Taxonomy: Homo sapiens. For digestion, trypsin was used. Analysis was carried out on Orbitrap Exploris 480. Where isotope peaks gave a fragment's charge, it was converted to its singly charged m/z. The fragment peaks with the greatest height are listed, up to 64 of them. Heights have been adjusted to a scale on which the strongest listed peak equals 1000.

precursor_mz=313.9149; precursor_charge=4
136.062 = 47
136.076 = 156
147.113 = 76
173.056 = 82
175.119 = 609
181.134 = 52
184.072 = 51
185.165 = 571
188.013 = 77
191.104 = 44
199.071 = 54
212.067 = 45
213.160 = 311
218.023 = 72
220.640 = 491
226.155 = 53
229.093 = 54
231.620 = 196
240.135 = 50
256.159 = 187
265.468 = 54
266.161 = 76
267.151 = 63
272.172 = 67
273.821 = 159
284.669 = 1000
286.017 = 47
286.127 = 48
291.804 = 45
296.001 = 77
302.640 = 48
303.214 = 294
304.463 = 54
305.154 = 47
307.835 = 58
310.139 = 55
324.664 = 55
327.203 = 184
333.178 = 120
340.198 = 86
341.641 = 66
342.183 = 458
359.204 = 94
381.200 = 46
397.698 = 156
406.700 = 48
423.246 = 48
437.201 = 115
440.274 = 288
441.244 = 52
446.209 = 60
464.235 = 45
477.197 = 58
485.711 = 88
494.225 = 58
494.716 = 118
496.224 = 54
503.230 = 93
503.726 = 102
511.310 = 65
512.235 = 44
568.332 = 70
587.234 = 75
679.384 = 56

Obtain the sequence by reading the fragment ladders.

The neutral mass is 1251.630 Da for the 4+ precursor at m/z 313.9149.

y ions: C-terminus first, starting mass water plus a proton (19.018):
y1 175.119: +156.101 = R
y2 303.214: +128.095 = K
y3 440.274: +137.060 = H
y4 511.310: +71.036 = A
y5 568.332: +57.022 = G
MH+ minus the last y ion: 684.31 = an unread stretch

b series, N-terminal end first, starting from the mass of a proton (1.007):
b2 213.160: +212.153 = possibly L/I + V (order not shown)
b3 327.203: +114.043 = N
b4 441.244: +114.041 = N

The complement of y 568.332 lies 244.07 from b 441.244: possibly D + E, or M(+15.99) + P (order not shown)

That gives [212.153]NN[244.07]GAHKR; these steps do not settle the rest.

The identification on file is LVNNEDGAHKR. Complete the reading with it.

The gap of 212.153 is LV, calculated 212.152.
The gap of 244.07 is ED, calculated 244.070.
Its calculated mass is 1251.632 Da, and the precursor gives 1251.630.

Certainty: 99%
Marked peaks:
173.056 int DG
175.119 y1
185.165 a2
213.160 b2
220.640 y3(2+)
229.093 int NN
256.159 y4(2+)
266.161 int HK
284.669 y5(2+)
303.214 y2
327.203 b3
333.178 y6-18(2+)
342.183 y6(2+)
397.698 y7-18(2+)
406.700 y7(2+)
423.246 y3-17
440.274 y3
441.244 b4
511.310 y4
512.235 y9-17(2+)
568.332 y5